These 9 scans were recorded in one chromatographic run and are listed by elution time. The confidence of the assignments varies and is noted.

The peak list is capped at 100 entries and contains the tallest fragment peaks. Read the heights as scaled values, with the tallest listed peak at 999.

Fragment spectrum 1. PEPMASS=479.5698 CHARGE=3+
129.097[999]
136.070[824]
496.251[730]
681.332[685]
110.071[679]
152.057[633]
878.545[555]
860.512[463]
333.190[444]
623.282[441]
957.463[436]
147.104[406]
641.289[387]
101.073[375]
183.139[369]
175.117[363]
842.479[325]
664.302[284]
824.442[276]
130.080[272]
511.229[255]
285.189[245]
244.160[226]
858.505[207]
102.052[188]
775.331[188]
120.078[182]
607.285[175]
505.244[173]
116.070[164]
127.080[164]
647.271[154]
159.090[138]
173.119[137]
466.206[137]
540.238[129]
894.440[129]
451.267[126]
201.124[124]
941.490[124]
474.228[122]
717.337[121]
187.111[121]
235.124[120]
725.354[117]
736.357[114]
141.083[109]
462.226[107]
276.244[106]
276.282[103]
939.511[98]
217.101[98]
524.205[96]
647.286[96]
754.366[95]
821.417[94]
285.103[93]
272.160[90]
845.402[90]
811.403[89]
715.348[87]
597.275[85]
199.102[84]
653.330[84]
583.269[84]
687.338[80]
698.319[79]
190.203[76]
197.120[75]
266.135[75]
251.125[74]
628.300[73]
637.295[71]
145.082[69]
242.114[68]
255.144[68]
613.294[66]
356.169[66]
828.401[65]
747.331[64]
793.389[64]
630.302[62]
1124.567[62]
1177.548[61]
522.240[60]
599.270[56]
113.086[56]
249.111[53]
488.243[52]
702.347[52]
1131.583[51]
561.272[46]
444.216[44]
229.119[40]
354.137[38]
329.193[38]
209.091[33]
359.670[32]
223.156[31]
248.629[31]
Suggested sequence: VSHSETIGQYGTR with an M+2 precursor
Chance of being right: 99%
Alternative assignments: none in contention
Residues whose order the peaks leave open: V1-S2, H3-E5, G11-T12
Peak identities:
175.117  y1
333.190  y3
496.251  y4
248.629  y4++
681.332  y6
187.111  b2
540.238  b5
641.289  b6
754.366  b7
811.403  b8
607.285  y5-NH3
664.302  y6-NH3
522.240  b5-H2O
623.282  b6-H2O
736.357  b7-H2O
793.389  b8-H2O
613.294  a6
272.160  int TIG
110.071  imm H

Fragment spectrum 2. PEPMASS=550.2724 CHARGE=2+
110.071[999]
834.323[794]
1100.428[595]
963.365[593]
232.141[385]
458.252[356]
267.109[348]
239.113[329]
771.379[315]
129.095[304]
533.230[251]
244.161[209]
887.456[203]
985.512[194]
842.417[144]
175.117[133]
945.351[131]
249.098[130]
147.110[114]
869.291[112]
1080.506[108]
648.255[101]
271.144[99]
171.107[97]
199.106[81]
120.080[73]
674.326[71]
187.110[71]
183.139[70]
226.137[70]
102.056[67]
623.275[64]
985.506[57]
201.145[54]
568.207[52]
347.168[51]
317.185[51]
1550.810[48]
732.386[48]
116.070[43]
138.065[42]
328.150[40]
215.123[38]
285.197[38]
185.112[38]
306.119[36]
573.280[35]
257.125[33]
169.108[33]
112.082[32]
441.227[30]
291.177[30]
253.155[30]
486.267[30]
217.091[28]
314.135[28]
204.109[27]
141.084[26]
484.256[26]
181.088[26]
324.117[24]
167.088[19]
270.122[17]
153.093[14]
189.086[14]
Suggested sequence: no peptide assigned

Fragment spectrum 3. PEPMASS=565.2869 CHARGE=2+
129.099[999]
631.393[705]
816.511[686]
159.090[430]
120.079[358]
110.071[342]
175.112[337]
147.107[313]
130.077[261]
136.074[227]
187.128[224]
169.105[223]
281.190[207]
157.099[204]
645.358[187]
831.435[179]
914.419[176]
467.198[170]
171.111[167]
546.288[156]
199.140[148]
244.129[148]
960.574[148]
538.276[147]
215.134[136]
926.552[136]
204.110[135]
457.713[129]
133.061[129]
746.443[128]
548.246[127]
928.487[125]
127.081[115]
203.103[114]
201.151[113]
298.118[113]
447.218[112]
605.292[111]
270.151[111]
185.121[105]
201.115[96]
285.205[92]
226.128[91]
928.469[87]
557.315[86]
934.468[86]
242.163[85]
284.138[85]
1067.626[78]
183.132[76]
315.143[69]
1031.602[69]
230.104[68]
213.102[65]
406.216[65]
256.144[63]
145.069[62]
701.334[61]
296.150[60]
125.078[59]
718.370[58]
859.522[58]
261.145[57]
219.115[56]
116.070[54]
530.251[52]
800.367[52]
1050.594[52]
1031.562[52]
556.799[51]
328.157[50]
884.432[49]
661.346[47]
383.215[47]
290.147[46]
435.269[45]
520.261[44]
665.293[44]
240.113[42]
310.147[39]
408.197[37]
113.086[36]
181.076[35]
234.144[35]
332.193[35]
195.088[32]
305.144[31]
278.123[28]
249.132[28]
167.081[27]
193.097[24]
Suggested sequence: NSPWVVN[Deamidated]NAK
Chance of being right: 80%
Alternative assignments: none in contention
Peak identities:
332.193  y3
447.218  y4
546.288  y5
645.358  y6
831.435  y7
928.487  y8
159.090  imm W

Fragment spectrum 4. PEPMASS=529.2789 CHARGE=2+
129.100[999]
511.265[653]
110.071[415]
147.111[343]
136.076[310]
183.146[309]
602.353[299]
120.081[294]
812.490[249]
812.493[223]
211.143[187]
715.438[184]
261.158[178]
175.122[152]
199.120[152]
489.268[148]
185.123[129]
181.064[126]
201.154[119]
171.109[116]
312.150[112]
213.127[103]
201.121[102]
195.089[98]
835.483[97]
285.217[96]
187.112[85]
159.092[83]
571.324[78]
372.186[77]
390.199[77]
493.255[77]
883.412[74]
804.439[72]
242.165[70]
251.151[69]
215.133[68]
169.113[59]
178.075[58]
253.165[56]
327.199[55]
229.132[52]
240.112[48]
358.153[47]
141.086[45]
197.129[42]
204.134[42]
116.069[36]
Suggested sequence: DEPLLVENK with an M+1 precursor
Chance of being right: 90%
Alternative assignments: none in contention
Residues whose order the peaks leave open: D1-E2
Peak identities:
147.111  y1
261.158  y2
390.199  y3
489.268  y4
602.353  y5
715.438  y6
812.490  y7
372.186  y3-H2O

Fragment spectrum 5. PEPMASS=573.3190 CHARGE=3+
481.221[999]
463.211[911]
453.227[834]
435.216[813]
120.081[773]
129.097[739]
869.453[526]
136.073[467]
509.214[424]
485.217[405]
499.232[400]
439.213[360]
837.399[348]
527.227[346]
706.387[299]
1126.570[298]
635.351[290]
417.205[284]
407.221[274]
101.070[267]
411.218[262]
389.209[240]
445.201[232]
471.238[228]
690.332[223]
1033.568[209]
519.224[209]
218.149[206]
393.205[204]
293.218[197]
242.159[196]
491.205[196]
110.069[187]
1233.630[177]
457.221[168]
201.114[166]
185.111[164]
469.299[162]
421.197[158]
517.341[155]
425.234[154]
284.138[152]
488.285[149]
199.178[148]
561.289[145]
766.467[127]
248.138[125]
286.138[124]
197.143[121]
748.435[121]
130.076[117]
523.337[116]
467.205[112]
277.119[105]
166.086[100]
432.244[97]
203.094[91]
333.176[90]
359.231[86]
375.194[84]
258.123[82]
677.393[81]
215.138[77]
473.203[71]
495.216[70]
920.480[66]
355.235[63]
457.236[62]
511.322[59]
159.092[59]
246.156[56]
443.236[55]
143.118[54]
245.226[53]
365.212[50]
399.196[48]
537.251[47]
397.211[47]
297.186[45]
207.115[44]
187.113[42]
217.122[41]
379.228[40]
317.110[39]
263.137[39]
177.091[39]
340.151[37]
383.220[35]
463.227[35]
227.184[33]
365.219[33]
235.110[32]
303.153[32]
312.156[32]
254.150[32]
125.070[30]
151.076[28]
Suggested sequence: GALIKPWIFEEVDAK with an M+2 precursor
Chance of being right: 90%
Alternative assignments: none in contention
Residues whose order the peaks leave open: G1-I4, P6-W7, A14-K15
Peak identities:
218.149  y2
333.176  y3
432.244  y4
561.289  y5
690.332  y6
837.399  y7
1233.630  y10
355.235  b4
766.467  b7
101.070  a2
120.081  imm F
159.092  imm W

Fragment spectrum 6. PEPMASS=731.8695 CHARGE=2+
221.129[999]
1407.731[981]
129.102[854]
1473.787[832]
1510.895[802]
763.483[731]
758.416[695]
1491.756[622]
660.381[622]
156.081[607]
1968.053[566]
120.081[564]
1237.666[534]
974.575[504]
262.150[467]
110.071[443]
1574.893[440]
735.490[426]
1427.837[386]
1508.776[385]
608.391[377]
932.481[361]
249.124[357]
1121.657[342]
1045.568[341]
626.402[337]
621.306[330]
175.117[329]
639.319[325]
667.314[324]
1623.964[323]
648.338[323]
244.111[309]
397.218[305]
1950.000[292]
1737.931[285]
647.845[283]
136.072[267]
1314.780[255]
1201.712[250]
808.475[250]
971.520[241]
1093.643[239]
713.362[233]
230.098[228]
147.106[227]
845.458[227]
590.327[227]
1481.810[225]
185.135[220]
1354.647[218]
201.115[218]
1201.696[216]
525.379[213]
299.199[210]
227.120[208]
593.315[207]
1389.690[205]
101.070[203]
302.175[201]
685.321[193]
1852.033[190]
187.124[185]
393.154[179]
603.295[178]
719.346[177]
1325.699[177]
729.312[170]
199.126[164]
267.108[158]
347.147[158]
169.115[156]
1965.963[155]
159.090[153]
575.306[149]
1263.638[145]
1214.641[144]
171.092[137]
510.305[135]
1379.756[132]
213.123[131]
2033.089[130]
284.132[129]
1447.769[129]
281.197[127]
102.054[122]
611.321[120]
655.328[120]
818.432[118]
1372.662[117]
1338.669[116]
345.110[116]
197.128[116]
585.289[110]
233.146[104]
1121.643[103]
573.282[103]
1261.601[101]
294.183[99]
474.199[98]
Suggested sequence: TFDQYANLILQH
Chance of being right: 85%
Alternative assignments: none in contention
Precursor mass error: -0.5 ppm
Residues whose order the peaks leave open: T1-F2, D3-Q4, A6-L8, Q11-H12
Peak identities:
284.132  y2
397.218  y3
510.305  y4
808.475  y7
971.520  y8
249.124  b2
267.108  y2-NH3
474.199  b4-H2O
221.129  a2
101.070  imm Q
110.071  imm H
120.081  imm F

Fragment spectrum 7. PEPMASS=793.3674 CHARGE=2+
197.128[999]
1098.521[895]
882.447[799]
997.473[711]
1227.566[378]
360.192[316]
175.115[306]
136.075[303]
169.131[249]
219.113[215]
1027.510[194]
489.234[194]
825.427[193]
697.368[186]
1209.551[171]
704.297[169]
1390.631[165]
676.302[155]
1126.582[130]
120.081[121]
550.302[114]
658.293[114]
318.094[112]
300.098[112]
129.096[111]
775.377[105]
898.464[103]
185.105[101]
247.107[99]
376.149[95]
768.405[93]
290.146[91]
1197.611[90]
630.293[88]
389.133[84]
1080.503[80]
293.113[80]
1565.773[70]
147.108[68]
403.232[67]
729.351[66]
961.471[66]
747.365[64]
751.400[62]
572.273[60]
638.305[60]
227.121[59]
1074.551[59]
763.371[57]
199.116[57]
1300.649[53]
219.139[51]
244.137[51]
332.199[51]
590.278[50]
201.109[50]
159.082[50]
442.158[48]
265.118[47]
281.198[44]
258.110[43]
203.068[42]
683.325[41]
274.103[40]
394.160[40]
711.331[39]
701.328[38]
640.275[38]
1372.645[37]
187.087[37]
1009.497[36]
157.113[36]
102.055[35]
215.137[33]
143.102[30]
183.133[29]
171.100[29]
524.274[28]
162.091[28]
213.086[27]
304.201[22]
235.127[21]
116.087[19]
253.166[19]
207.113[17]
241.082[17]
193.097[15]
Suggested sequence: DSDAAVEFINN[Deamidated]YVK
Chance of being right: 80%
Alternative assignments: DSDAAVEFIN[Deamidated]NYVK (5%)
Peak identities under the best match:
524.274  y4
638.305  y5
751.400  y6
898.464  y7
1027.510  y8
1126.582  y9
1197.611  y10
203.068  b2
318.094  b3
389.133  b4
1009.497  y8-H2O
683.325  y12-H2O++
442.158  b5-H2O
102.055  imm E
120.081  imm F
136.075  imm Y

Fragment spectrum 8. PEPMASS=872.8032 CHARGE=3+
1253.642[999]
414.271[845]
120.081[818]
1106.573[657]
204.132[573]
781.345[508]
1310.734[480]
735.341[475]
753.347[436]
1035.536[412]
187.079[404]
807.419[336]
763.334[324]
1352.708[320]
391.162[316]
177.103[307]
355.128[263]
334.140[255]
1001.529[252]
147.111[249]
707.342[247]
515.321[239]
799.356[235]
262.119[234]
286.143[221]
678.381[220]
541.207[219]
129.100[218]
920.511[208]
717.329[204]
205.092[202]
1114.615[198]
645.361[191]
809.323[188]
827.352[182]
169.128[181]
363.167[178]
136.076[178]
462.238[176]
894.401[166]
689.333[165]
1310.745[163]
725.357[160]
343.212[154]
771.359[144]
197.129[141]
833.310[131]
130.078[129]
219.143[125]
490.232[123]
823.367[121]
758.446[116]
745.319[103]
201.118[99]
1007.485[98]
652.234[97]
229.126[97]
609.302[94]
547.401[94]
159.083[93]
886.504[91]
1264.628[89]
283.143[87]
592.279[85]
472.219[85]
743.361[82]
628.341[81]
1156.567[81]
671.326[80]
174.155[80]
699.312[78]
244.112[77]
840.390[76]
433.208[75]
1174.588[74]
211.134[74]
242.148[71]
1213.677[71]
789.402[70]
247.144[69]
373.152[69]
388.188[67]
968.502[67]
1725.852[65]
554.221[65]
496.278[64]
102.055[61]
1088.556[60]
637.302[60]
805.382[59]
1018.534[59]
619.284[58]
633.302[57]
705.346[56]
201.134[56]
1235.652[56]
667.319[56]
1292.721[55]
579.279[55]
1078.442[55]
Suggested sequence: FVQGTLIDGSSSLPVIDQLSNTPVK with an M+1 precursor
Chance of being right: 90%
Alternative assignments: none in contention
Residues whose order the peaks leave open: F1-V2, Q3-S10, S11-L13, S20-V24
Peak identities:
147.111  y1
645.361  y6
758.446  y7
886.504  y8
1001.529  y9
1114.615  y10
1213.677  y11
1310.734  y12
247.144  b2
1018.534  b10
1292.721  y12-H2O
628.341  b6-H2O
1174.588  b12-H2O
120.081  imm F

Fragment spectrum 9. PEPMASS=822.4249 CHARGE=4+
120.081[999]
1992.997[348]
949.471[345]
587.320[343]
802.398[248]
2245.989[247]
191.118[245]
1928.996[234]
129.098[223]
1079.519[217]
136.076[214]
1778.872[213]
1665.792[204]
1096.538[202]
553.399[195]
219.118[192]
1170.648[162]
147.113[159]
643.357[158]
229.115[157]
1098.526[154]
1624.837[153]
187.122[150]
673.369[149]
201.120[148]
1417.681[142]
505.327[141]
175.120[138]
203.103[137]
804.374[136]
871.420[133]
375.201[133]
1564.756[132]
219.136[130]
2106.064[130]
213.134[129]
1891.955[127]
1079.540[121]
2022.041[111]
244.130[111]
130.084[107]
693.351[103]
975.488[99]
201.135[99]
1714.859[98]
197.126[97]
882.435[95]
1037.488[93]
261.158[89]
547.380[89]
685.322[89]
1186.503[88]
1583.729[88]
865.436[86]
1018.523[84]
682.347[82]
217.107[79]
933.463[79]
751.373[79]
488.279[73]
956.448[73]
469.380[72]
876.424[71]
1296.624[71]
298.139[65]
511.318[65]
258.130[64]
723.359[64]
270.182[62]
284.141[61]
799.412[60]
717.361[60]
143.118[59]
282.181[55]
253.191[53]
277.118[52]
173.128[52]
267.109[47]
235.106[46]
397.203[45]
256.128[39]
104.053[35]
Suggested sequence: DVMQNHLLQVLTLLTMERP[Oxidation]VSFDPESVR with an M+3 precursor
Chance of being right: 35%
Alternative assignments: DVMQNHLLQVLTLLTM[Oxidation]ERPVSFDPESVR with an M+3 precursor (30%)
Peak identities under the best match:
175.120  y1
587.320  y5
717.361  y12++
1564.756  y13
1665.792  y14
1778.872  y15
1891.955  y16
1992.997  y17
2106.064  y18
1079.540  b9
685.322  y6-NH3
933.463  b8-H2O
104.053  imm M
120.081  imm F

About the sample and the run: Proteins were cut into peptides with trypsin.